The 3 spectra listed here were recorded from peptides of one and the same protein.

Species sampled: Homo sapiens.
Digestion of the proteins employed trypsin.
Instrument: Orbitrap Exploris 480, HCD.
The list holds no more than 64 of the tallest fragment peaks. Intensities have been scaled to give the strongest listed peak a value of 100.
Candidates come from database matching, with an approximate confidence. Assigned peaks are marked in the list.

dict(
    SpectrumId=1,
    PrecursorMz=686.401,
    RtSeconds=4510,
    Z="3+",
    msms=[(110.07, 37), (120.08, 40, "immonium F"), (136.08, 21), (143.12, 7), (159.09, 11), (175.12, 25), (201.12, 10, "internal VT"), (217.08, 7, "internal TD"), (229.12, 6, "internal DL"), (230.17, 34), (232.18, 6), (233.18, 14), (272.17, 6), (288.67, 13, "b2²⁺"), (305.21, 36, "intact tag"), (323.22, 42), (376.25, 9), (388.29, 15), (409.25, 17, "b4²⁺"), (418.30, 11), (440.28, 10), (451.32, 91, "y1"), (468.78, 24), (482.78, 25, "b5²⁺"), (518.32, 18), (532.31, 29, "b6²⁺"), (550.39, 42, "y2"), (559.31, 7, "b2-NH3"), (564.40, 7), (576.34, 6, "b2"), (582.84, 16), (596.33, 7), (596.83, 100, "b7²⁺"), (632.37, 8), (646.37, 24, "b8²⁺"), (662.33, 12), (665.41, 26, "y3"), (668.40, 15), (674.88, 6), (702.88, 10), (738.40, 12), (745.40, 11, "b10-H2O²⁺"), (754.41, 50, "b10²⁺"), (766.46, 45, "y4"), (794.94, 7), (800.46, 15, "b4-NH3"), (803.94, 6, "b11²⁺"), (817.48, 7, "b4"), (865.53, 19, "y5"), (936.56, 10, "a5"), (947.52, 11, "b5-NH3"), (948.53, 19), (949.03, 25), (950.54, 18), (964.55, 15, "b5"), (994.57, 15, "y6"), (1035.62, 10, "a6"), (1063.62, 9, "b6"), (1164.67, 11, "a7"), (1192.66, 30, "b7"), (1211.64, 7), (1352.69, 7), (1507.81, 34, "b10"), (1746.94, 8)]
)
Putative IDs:
  (+304.21)-RDLQFVEVTDVK(+304.21)	0.99

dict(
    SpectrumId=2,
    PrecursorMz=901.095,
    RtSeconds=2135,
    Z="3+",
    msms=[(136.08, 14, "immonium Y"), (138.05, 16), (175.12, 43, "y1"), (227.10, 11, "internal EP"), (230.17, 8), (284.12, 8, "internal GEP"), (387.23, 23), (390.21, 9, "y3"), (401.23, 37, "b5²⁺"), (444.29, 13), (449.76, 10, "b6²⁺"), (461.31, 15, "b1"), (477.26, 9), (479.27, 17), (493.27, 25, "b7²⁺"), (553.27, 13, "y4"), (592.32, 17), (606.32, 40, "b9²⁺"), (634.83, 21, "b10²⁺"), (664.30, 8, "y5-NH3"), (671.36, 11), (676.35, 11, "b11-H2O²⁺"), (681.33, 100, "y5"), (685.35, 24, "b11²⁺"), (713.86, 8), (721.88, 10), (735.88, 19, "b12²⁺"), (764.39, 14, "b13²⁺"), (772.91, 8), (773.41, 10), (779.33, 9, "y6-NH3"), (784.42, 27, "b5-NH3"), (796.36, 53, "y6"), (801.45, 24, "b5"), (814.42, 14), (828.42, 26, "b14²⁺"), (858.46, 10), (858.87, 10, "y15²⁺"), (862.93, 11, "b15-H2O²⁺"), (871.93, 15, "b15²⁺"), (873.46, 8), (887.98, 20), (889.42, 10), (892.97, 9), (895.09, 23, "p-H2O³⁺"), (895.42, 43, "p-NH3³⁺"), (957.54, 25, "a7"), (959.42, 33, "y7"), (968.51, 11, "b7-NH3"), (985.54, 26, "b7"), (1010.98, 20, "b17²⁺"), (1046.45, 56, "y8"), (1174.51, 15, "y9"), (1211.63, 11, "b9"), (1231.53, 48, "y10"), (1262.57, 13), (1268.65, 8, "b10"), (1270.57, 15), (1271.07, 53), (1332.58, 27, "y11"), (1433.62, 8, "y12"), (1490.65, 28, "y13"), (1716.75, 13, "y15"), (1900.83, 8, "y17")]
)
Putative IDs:
  (+304.21)-RPGGEPSPEGTTGQSYN(+0.98)QYSQR	0.99

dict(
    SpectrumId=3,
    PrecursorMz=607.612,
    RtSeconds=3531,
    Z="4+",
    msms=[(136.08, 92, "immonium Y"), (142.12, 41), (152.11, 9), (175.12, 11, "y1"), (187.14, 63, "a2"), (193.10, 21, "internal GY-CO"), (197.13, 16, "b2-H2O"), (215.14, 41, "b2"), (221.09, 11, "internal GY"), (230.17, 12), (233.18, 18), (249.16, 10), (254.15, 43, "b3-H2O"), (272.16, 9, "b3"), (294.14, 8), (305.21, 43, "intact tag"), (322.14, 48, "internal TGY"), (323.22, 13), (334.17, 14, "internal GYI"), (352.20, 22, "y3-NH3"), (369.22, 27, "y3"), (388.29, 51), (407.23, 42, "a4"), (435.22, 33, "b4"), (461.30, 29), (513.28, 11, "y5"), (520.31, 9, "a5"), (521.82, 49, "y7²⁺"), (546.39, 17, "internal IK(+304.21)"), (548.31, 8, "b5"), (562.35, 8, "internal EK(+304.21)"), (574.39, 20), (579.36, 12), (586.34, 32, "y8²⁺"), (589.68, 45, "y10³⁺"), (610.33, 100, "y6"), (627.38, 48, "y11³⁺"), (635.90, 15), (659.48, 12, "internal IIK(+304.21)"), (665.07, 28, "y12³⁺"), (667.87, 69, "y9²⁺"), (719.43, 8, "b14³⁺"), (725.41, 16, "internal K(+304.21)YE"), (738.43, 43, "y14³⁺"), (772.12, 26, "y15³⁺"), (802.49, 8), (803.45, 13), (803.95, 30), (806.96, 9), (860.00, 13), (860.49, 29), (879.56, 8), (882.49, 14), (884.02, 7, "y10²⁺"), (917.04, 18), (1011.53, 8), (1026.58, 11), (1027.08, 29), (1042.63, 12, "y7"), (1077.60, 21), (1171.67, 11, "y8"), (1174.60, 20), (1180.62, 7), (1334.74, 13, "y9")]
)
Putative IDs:
  ITGYIIK(+304.21)YEK(+304.21)PGSPPR	0.99

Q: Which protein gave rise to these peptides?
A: Fibronectin (FN1, P02751).